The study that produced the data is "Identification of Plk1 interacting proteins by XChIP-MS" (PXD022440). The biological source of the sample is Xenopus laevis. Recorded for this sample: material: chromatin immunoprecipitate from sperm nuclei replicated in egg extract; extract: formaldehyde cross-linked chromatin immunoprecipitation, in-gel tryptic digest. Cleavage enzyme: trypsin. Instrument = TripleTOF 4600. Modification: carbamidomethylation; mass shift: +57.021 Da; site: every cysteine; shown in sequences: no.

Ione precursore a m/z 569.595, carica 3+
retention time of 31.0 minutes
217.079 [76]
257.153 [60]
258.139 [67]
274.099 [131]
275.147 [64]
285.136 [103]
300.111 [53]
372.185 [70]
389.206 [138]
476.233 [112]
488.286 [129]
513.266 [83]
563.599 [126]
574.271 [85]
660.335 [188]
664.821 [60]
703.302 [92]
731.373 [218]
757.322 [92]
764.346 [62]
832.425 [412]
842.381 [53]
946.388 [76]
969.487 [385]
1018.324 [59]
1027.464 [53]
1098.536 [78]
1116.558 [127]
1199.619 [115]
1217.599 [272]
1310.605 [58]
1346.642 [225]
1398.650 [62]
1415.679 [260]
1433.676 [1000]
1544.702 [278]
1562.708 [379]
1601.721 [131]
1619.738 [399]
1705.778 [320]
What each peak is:
285.136 int. FH
488.286 y4
660.335 y6
664.821 y12-H2O++
731.373 y7
832.425 y8
969.487 y9
1098.536 y10-H2O
1116.558 y10
1217.599 y11
1346.642 y12
1433.676 y13
1544.702 y14-H2O
1562.708 y14
1601.721 y15-H2O
1619.738 y15
Peptide call: SGESETFHTAGDVNQK (0.99)
Modified residues: none; Intensity explained: 65%; Cleavages seen: 11 of 15; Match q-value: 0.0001; Residues whose order the peaks leave open: G11-D12, V13-K16